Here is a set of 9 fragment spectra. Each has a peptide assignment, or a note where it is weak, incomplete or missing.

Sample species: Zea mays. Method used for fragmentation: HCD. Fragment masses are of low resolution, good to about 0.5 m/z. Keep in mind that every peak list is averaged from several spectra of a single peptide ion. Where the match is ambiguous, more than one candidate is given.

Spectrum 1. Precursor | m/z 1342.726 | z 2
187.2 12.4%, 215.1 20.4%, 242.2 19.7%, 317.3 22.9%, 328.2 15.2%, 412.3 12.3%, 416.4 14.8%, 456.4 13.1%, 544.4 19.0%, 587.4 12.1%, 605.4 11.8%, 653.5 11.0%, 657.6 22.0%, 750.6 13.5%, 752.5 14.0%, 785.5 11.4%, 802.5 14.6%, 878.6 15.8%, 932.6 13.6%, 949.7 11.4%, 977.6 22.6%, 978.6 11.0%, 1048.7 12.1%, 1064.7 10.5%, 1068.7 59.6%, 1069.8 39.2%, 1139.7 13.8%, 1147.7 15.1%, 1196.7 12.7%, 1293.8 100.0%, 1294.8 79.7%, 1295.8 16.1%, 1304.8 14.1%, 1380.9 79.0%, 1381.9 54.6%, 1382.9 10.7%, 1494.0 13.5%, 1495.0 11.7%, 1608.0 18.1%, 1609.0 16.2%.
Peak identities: y3 +AVK 317.3 | y4 +V 416.4 | y5 +Q 544.4 | y6 +L 657.6 | y10 1068.7 | y11 +A 1139.7 | y12 +G 1196.7 | y13 +P 1293.8 | y14 +S 1380.9 | y15 +I 1494.0 | y16 +N 1608.0 | b2 +TL 215.1 | b3 +L 328.2 | b4 +Q 456.4 | b5 +M 587.4 | b7 +NT 802.5 | b8 +F 949.7 | b11 +QNI 1304.8 | y7-H2O 752.5 | b7-NH3 785.5 | b8-NH3 932.6 | a2 187.2 | y10 M+1 1069.8 | y13 M+1 1294.8 | y14 M+1 1381.9 | y15 M+1 1495.0 | y16 M+1 1609.0
Proposed peptides:
  TLLQMNTFQNISPGAPNSLLQVAVK [0.99]
Bonds covered: 17 of 24 | Stretches of unproven order: T1-L2, N6-T7, P16-L19, A23-K25

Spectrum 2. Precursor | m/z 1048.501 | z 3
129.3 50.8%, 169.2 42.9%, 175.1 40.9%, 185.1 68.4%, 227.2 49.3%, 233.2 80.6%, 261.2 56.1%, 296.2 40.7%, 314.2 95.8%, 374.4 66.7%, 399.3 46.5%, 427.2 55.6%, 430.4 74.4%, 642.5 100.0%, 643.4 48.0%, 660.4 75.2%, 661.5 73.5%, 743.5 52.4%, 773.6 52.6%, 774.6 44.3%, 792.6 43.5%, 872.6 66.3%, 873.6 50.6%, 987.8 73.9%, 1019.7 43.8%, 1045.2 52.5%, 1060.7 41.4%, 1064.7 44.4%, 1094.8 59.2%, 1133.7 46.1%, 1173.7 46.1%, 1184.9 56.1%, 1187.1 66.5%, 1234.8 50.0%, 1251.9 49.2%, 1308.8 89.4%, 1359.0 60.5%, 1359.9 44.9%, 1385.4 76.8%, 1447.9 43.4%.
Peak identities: y4 430.4 | y6 +PD 642.5 | y7 +T 743.5 | y10 +GEM 1060.7 | y11 +I 1173.7 | y15(2+) 792.6 | y18(2+) +GWF 987.8 | y19(2+) +D 1045.2 | y20(2+) +V 1094.8 | y24(2+) 1308.8 | y25(2+) +T 1359.0 | y28(3+) +PEL 1019.7 | b2 +SP 185.1 | b3 +E 314.2 | b4 +L 427.2 | b23(2+) 1251.9 | b3-H2O 296.2
Proposed peptides:
  SPELTN(deam)EAIVDGWFHTGDIGEMTPDGILK [0.99]
Bonds covered: 14 of 28 | Stretches of unproven order: N6-I9, G12-F14, H15-D18, G20-M22, P24-D25, G26-K29

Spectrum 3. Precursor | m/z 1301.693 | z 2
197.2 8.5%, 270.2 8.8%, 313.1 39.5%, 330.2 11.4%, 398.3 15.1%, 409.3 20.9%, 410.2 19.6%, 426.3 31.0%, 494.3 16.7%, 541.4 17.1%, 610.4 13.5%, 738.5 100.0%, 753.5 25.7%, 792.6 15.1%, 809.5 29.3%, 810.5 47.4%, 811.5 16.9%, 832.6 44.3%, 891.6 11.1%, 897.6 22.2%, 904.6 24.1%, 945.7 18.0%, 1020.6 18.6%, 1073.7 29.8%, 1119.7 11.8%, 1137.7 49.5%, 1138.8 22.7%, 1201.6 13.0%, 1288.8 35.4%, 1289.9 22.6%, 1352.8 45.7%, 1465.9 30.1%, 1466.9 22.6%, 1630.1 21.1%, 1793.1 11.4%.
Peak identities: y4 494.3 | y6 +PM(ox) 738.5 | y7 +A 809.5 | y13 1352.8 | y14 +I 1465.9 | y17 +VEV 1793.1 | b3 +VGL 270.2 | b8 810.5 | b8-H2O 792.6 | b9-H2O 891.6 | b10-H2O 1020.6 | b11-H2O or y11-H2O 1119.7 | y11 or b11 1137.7 | b8 M+1 811.5 | y14 M+1 1466.9
Proposed peptides:
  VGLDPNTLVEVISQGAISAPM(ox)FSLK [0.90]
Bonds covered: 7 of 24 | Stretches of unproven order: V1-L3, D4-L8, V9-V11, S13-S18, P20-M21, F22-K25

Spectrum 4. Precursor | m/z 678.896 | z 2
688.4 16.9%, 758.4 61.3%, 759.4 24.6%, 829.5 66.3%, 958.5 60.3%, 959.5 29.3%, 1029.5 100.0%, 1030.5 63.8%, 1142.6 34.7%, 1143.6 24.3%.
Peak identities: y8 758.4 | y9 +A 829.5 | y10 +E 958.5 | y11 +A 1029.5 | y12 +I 1142.6 | y8 M+1 759.4 | y10 M+1 959.5 | y11 M+1 1030.5 | y12 M+1 1143.6
Proposed peptides:
  TLIAEAAAVATVAR [0.90]
Bonds covered: 5 of 13 | Stretches of unproven order: T1-L2, A7-R14

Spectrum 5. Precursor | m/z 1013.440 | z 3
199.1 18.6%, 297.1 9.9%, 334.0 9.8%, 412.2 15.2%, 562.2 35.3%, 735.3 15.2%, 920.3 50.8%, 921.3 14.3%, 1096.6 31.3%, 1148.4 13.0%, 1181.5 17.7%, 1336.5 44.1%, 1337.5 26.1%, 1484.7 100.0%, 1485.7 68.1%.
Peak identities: y6 562.2 | y10 920.3 | y14 1336.5 | b23(2+) 1181.5 | b4-NH3 412.2 | y10 M+1 921.3 | y14 M+1 1337.5
Proposed peptides:
  VEVTVSM(ox)PNLEGGPEFGDEDGEGDGESAAK [0.60]
  anything else [0.40]

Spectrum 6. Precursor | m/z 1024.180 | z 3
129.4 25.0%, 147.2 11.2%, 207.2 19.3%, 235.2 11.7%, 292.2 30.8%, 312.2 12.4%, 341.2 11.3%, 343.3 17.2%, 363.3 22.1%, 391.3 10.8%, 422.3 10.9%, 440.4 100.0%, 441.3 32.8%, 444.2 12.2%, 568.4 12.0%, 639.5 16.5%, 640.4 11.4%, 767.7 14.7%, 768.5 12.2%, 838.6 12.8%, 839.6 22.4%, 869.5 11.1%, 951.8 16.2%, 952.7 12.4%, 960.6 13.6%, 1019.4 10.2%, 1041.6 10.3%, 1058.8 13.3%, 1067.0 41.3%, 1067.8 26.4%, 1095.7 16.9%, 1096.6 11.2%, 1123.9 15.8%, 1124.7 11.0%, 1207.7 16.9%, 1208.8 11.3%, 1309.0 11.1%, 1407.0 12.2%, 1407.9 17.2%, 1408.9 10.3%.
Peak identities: y1 +K 147.2 | y3 +PV 343.3 | y4 +P 440.4 | y5 +K 568.4 | y6 +A 639.5 | y7 +Q 767.7 | y8 +A 838.6 | y9 +L 951.8 | y13 1407.0 | y16(2+) +ASI 839.6 | y20(2+) 1067.0 | b2 +SF 235.2 | b3 +G 292.2 | b4 +V 391.3 | y4-H2O 422.3 | b5-H2O 444.2 | a2 207.2 | a4 363.3 | y11 or b23-H2O(2+) 1207.7 | y4 M+1 441.3 | y9 M+1 952.7
Proposed peptides:
  SFGVANTM(ox)NPN(deam)ENASIAQQQLAQAKPPVK [0.25]
  SFGVANTM(ox)NPNEN(deam)ASIAQQQLAQAKPPVK [0.25]
  SFGVANTM(ox)N(deam)PNENASIAQQQLAQAKPPVK [0.10]
  SFGVANTM(ox)NPNENASIAQQQLAQ(deam)AKPPVK [0.10]
  anything else [0.30]

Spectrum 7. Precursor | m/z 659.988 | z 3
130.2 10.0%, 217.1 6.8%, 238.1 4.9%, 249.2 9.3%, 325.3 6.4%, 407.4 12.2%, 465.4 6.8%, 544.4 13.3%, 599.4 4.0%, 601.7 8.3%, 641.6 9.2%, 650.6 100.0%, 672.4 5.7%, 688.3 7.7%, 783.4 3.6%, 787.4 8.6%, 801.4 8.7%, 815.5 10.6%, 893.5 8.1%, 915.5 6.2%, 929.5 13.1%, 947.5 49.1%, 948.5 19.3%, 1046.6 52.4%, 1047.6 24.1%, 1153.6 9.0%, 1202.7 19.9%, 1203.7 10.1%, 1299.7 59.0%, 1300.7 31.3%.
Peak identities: y3 +FLK 407.4 | y4 +H 544.4 | y7 +ENC(cam) 947.5 | y8 +V 1046.6 | y10 +GV 1202.7 | y10(2+) 601.7 | y11 +P 1299.7 | y11(2+) 650.6 | y1-NH3 130.2 | y6-NH3 801.4 | y7-H2O 929.5 | y7-H2O(2+) 465.4 | y11-H2O(2+) 641.6 | b8-H2O 815.5 | b9-NH3 915.5 | y7 M+1 948.5 | y8 M+1 1047.6 | y10 M+1 1203.7 | y11 M+1 1300.7
Proposed peptides:
  TNTFNTPGVVENC(cam)HFLK [0.90]
Bonds covered: 6 of 16 | Stretches of unproven order: T1-T6, G8-V9, E11-C13, F15-K17

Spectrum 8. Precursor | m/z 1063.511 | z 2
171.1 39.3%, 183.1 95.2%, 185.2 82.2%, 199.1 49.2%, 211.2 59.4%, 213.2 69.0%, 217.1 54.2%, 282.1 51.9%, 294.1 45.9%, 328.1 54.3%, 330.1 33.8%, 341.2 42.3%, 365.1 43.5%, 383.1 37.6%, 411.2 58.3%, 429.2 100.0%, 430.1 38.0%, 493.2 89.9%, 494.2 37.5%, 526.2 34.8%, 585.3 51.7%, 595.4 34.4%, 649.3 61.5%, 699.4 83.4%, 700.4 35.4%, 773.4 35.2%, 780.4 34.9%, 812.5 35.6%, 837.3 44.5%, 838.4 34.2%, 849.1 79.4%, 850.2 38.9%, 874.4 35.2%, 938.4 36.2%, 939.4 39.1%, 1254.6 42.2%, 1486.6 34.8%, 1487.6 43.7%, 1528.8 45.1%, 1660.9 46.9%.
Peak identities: y2 +M(ox)K 294.1 | y3 +A 365.1 | y5 +GA 493.2 | y7 +GV 649.3 | y8 +M 780.4 | y9 +G 837.3 | y10 +T 938.4 | y15 1487.6 | b2 +VL 213.2 | b3 +D 328.1 | b4 +T 429.2 | b5 +P 526.2 | b4-H2O 411.2 | a2 185.2 | b4 M+1 430.1 | y5 M+1 494.2
Proposed peptides:
  VLDTPIAEN(deam)SFTGMGVGAAM(ox)K [0.99]
Bonds covered: 12 of 20 | Stretches of unproven order: V1-L2, A7-F11, G15-V16, G17-A18, M20-K21

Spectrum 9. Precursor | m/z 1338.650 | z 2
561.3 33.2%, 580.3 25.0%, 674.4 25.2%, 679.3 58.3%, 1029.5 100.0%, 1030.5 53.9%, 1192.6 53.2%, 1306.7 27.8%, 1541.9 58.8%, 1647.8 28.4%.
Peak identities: y5 561.3 | y6 +I 674.4 | y9 +PEE 1029.5 | y10 +Y 1192.6 | b6 679.3 | b14 1647.8 | y9 M+1 1030.5
Proposed peptides:
  VHVDDIGETEFEIYPEEITEAIK [0.60]
  anything else [0.40]